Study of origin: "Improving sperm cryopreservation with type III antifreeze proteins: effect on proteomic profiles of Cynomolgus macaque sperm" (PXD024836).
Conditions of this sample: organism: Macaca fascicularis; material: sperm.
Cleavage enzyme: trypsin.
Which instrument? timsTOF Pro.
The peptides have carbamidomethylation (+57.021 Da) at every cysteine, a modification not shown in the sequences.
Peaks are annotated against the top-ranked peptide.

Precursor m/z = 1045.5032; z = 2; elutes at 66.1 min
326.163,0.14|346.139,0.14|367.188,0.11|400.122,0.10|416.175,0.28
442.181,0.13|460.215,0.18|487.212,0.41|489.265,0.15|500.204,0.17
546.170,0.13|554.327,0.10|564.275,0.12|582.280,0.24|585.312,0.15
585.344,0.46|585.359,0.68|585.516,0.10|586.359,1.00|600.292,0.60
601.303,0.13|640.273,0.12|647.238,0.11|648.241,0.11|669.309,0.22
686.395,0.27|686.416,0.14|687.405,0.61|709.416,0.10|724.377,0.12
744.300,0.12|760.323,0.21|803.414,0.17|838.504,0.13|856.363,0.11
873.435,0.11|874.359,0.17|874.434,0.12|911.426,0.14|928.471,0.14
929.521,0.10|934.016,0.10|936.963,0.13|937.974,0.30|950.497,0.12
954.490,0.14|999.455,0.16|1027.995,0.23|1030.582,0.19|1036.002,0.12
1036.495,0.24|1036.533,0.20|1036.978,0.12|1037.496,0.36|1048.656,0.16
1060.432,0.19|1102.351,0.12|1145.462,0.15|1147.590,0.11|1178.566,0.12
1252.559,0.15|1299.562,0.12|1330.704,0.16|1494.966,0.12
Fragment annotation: 585.359: y5 | 686.416: y6 | 936.963: y16^2 | 416.175: b4 | 487.212: b5 | 600.292: b6 | 760.323: b7 | 874.359: b8 | 1060.432: b9 | 928.471: y16-NH3^2 | 582.280: b6-H2O | 856.363: b8-H2O | 1036.002: p-H2O^2 | 1036.495: p-NH3^2 | 586.359: y5 M+1
Best hit: SEQAALCNWTELTPEVLK via the M+1 peak - outside chance, 25% or none of these - favoured, 75%
Observed mass: 2088.992 Da (M+1 peak)